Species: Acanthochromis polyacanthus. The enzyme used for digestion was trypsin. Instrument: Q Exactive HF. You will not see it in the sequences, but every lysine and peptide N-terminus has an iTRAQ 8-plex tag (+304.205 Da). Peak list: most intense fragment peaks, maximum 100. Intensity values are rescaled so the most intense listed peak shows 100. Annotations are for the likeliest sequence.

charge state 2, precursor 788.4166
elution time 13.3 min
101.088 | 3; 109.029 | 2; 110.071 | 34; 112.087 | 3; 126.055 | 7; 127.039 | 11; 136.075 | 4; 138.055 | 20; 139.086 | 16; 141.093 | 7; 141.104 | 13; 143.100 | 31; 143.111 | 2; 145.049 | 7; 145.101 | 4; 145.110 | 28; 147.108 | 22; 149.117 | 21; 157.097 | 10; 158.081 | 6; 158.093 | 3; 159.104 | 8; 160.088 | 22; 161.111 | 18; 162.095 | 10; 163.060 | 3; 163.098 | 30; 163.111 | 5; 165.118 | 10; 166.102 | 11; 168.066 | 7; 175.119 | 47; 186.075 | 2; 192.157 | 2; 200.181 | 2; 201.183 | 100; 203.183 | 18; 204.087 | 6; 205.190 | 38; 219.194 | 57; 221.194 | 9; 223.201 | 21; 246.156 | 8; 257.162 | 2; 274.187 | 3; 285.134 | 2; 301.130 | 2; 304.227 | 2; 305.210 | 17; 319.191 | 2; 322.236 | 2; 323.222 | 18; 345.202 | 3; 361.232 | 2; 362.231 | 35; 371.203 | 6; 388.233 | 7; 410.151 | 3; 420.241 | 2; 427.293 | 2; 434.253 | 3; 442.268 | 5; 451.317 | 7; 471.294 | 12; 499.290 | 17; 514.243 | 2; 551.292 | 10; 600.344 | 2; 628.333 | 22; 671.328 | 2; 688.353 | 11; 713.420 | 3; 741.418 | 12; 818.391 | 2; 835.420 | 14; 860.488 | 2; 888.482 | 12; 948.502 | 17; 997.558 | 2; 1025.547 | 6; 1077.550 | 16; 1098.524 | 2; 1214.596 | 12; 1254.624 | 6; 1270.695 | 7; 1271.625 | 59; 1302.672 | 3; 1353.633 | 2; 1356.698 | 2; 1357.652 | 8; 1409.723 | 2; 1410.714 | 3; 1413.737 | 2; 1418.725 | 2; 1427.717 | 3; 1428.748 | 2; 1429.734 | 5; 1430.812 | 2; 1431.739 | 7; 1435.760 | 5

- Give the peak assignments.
  imm(H) 110.071; imm(R-17) 112.087; imm(Y) 136.075; y1-17 158.093; y1 175.119; y2-17 257.162; y2 274.187; cleaved tag 305.210; b1 362.231; y3-17 371.203; y3 388.233; a2 471.294; b2 499.290; internal-HYNV 514.243; y4 551.292; a3 600.344; b3 628.333; y5-17 671.328; y5 688.353; a4 713.420; b4 741.418; y6-17 818.391; y6 835.420; a5 860.488; b5 888.482; y7 948.502; b6 1025.547; y8 1077.550; y9 1214.596; b8 1302.672

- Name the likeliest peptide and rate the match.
  #1 GHEIFHYNVR, confident, 99%

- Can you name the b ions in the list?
  b1, b2, b3, b4, b5, b6 and b8.

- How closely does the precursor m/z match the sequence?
  Since the calculated m/z is 788.4203, the error works out to -4.7 ppm.

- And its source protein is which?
  Hemopexin (A0A3Q1EJR0), residues 188 to 197.

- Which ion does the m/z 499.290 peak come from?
  m/z 499.290 = b2; the first 2 residues (GH), charge 1+.